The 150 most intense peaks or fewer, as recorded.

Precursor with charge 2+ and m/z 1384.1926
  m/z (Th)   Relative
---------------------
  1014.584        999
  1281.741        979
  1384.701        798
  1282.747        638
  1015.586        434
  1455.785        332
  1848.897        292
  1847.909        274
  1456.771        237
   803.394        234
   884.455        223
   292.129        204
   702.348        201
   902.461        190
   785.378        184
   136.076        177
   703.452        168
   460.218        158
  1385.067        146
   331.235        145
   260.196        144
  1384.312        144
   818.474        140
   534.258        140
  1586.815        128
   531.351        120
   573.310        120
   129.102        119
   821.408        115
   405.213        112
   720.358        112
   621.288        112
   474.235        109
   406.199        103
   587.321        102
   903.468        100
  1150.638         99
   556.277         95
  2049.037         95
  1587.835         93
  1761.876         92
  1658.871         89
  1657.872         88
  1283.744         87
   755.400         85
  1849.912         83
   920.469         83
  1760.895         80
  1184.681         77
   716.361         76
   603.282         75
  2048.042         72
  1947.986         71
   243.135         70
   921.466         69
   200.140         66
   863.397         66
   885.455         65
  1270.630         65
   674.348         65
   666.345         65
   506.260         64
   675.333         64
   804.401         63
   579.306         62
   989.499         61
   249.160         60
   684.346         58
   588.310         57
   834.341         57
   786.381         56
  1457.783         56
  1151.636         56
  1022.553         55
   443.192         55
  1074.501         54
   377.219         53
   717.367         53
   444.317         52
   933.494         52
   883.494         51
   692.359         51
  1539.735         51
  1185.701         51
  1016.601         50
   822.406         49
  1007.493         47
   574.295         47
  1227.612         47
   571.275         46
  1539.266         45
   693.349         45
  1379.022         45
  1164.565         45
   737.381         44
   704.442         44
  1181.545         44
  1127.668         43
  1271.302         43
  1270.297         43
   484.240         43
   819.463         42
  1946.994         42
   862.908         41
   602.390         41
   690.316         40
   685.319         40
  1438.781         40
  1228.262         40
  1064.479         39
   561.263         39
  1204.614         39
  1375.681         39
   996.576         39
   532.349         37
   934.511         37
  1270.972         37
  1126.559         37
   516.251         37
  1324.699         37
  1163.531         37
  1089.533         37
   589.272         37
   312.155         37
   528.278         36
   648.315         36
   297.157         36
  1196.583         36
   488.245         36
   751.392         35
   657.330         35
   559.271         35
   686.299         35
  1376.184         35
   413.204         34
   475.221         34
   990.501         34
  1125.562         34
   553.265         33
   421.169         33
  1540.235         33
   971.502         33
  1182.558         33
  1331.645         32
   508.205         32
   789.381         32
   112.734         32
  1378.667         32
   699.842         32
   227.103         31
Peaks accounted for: y2+ +KL = 260.196; y3+ +A = 331.235; y4+ +I = 444.317; y5+ +S = 531.351; y6+ +A = 602.390; y8+ +DT = 818.474; y10+ +PV = 1014.584; y11+ +L = 1127.668; y12+ +G = 1184.681; y13+ +P = 1281.741; y14+ +C(+71.04) = 1455.785; y15+ +M = 1586.815; y16+ +A = 1657.872; y17+ +C = 1760.895; y18+ +S = 1847.909; y19+ +V = 1946.994; y20+ +T = 2048.042; b3+ +GAY = 292.129; b4+ +I = 405.213; b5+ +E = 534.258; b6+ +S = 621.288; b7+ +V = 720.358; b8+ +T = 821.408; b9+ +V = 920.469; b10+ +S = 1007.493; b12+ +CA = 1181.545; y10-H2O+ = 996.576; y14-NH3+ = 1438.781; b5-H2O+ = 516.251; b6-H2O+ = 603.282; b7-H2O+ = 702.348; b8-H2O+ = 803.394; b9-H2O+ = 902.461; b10-H2O+ = 989.499; b12-H2O+ = 1163.531; a4+ = 377.219; a5+ = 506.260; a7+ = 692.359; p-NH3++ = 1375.681; internal AK = 200.140; internal IE = 243.135; internal PVD = 312.155; internal YIE = 406.199; internal PVDT = 413.204; internal PVDTA = 484.240; internal PVDTAS = 571.275; Y immonium = 136.076; y5+ M+1 = 532.349; b8-H2O+ M+1 = 804.401; b8+ M+1 = 822.406; b9-H2O+ M+1 = 903.468; b9+ M+1 = 921.466; b10-H2O+ M+1 = 990.501; y10+ M+1 = 1015.586; y13+ M+1 = 1282.747; y13+ M+2 = 1283.744; p-NH3++ M+1 = 1376.184; y16+ M+1 = 1658.871; y18+ M+1 = 1848.897; y18+ M+2 = 1849.912; y19+ M+1 = 1947.986; y20+ M+1 = 2049.037
Proposed sequence: GAYIESVTVSCAMC(+71.04)PGLPVDTASIAKL
P(correct): 90%
Alternatives: none close
Chemical formula: C120H199N29O39S3; Monoisotopic mass: 2766.3642 Da; Cleavages seen: 21 of 26; Protein match: Large ribosomal subunit protein uL1 (rplA, B2UQY5); Organism: Akkermansia muciniphila; Precursor neutral mass: 2766.371 Da; Stretches of unproven order: G1-Y3, P18-V19, D20-T21, K26-L27

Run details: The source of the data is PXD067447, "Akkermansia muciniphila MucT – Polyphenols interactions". The sample material stems from Akkermansia muciniphila ATCC BAA-835. Digestion protease: trypsin. The peptide ions were fragmented by HCD; the mass spectrometer was Orbitrap Exploris 480.